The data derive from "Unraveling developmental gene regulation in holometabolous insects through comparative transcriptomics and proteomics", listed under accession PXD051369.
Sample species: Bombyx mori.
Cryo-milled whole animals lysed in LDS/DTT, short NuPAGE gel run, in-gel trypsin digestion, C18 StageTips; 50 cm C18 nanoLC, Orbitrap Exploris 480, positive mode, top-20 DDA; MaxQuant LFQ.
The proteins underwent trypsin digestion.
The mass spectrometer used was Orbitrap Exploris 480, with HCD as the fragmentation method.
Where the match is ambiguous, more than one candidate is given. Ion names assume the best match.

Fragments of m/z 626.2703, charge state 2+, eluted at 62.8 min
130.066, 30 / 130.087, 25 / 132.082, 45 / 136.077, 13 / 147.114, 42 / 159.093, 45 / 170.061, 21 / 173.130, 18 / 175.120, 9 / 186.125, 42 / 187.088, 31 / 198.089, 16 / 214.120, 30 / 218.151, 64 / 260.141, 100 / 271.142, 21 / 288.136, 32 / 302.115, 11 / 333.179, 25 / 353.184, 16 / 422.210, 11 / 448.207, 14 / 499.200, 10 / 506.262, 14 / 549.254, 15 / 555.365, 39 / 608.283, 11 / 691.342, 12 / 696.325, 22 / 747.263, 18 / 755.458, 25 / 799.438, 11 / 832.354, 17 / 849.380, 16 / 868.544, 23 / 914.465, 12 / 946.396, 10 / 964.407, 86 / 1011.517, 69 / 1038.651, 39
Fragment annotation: 147.11 [y1 +K] | 218.15 [y2 +A] | 333.18 [y3 +D] | 448.21 [y4 +D] | 549.25 [y5 +T] | 696.33 [y6 +F] | 849.38 [y7 +H(ox)] | 964.41 [y8 +D] | 288.14 [b2 +TW] | 130.09 [y1-NH3] | 832.35 [y7-NH3] | 946.40 [y8-H2O] | 260.14 [a2] | 302.12 [int(WD)] | 159.09 [W immonium]
Interpretation: TWDH(ox)FTDDAK
Estimated confidence: very likely
PTMs: oxidation on H4; From protein: Egg-specific protein (693022, Q17219); Taxon: Bombyx mori; Order not fixed by the main ion series: T1-W2